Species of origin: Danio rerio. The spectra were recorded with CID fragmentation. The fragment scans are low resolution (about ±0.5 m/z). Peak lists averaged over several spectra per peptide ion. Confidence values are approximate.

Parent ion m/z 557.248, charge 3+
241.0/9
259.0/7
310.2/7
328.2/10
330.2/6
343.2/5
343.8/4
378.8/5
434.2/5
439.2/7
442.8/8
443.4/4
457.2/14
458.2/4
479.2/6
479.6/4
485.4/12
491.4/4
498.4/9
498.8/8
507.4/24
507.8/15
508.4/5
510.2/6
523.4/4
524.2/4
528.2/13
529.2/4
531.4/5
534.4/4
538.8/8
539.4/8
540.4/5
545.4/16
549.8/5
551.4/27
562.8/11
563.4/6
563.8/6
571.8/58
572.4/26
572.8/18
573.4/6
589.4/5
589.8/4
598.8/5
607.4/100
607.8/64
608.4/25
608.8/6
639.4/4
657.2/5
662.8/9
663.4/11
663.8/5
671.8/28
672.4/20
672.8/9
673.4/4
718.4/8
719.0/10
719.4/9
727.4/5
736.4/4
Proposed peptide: Q[Gln->pyro-Glu]SEEAEEQANSHLSK (confidence 99%)
Mods: cyclisation to pyroglutamate on Q1
Calculated monoisotopic mass: 1668.7227 Da
Explained intensity: 43%
Bonds covered: 8 of 14
Peak identities:
b3-18 310.2
b3 328.2
y7^2 378.8
b4-18 439.2
y8^2 442.8
b4 457.2
b4 13C 458.2
y9^2 507.4
b5 528.2
b5 13C 529.2
parent-18^3 551.4
y10^2 571.8
y11^2 607.4
b6 657.2
y12^2 671.8
b13^2 719.0
y13^2 736.4